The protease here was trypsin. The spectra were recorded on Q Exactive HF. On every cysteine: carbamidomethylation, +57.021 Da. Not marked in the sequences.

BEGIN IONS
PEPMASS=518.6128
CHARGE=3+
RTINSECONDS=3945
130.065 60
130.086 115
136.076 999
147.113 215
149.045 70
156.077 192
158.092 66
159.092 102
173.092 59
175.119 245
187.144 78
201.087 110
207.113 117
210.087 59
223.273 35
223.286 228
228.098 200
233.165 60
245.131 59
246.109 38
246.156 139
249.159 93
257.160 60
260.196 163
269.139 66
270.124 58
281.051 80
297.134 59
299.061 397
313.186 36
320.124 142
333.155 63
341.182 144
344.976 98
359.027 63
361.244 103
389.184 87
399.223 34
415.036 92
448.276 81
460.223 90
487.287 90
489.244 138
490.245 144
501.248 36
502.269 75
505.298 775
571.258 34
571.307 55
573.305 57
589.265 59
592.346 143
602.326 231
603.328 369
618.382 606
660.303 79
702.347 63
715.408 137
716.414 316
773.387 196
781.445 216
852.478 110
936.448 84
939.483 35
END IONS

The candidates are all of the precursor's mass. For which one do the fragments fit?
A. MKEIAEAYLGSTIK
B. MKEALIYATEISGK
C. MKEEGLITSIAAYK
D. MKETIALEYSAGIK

Option A. b and y ions matched: 14 for A, 4 for B, 2 for C and 4 for D.

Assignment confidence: 0.99
Assigned peaks: 130.086 y1-NH3, 136.076 Imm-Y, 147.113 y1, 173.092 AE-CO internal, 201.087 AE internal, 228.098 GST-H2O internal, 246.109 GST internal, 260.196 y2, 361.244 y3, 389.184 b3, 448.276 y4, 487.287 y5-H2O, 502.269 b4, 505.298 y5, 573.305 b5, 618.382 y6, 702.347 b6, 773.387 b7, 781.445 y7, 852.478 y8, 936.448 b8
Likely interfering peptide: DGFLLNEAR [z=2] - 175.119 y1, 246.156 y2, 320.124 b3, 489.244 y4, 602.326 y5, 715.408 y6